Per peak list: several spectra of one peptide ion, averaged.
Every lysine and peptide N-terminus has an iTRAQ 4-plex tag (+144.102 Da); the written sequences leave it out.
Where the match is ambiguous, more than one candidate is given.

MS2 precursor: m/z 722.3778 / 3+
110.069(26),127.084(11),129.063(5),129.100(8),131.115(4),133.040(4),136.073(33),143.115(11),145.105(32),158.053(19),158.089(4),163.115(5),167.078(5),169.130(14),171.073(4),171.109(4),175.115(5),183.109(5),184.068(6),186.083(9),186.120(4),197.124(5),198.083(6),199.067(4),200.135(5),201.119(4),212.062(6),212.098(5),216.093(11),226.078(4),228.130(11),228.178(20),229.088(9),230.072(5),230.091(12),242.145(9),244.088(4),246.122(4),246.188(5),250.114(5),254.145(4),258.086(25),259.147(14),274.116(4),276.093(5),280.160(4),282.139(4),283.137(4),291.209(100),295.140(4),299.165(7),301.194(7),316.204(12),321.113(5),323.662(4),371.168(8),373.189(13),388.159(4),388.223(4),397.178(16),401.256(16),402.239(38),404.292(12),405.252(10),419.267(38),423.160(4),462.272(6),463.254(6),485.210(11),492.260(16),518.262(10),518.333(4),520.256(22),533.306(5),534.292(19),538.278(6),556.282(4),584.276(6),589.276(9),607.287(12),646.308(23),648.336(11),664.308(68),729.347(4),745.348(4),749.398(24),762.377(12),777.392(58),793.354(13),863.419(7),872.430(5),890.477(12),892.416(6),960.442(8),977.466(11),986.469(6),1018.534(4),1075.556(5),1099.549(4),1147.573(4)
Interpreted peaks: 143.115 -> GL-28 internal, 145.105 -> whole tag, 158.089 -> QG-28 internal, 171.109 -> GL internal, 186.083 -> QG internal, 198.083 -> NT-18 internal, 200.135 -> IN-28 internal, 216.093 -> NT internal, 228.130 -> IN internal, 229.088 -> NN internal, 230.072 -> ND internal, 242.145 -> LQ internal, 244.088 -> DQ internal, 259.147 -> b1, 291.209 -> y1, 299.165 -> LQG internal, 373.189 -> b2, 401.256 -> y2-18, 402.239 -> y2-17, 419.267 -> y2, 492.260 -> a3, 520.256 -> b3, 534.292 -> y3, 589.276 -> b4-18, 607.287 -> b4, 646.308 -> b5-18, 648.336 -> y4, 664.308 -> b5, 745.348 -> y5-17, 749.398 -> a6, 762.377 -> y5, 777.392 -> b6, 863.419 -> y6, 890.477 -> b7, 960.442 -> y7-17, 977.466 -> y7, 1018.534 -> b8, 1075.556 -> b9, 1147.573 -> y9
Best hit: NNFSGLLQGINTNNDQK (99%)
Modified residues: only the fixed ones
Chemical formula: C86[13C]6H149N27[15N]2O31
Explained intensity: 60%
Stretches of unproven order: none

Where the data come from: In terms of species, the sample is from Plasmodium falciparum. Fragmentation was done with HCD.